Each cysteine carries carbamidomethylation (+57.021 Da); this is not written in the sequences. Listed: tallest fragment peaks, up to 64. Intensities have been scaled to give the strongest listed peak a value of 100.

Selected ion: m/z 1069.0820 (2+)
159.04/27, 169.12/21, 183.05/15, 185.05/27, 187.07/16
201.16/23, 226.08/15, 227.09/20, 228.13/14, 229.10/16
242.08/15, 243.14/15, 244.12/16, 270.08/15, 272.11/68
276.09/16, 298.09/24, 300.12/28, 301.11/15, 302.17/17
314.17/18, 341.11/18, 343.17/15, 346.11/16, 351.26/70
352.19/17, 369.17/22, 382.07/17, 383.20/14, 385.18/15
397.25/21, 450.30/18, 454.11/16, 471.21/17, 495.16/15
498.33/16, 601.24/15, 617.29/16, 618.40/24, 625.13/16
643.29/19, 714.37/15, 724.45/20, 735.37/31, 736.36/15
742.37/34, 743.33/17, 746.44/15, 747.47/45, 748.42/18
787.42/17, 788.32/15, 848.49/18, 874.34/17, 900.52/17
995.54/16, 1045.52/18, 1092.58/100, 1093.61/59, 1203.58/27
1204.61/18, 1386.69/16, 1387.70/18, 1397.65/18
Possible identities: no peptide assigned
Neutral mass: 2136.149 Da

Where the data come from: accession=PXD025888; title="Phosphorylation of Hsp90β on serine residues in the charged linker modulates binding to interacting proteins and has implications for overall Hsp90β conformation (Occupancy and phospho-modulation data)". Sample organism: Homo sapiens. For these measurements the instrument was Orbitrap Fusion. The fragment scans are low resolution (about ±0.5 m/z).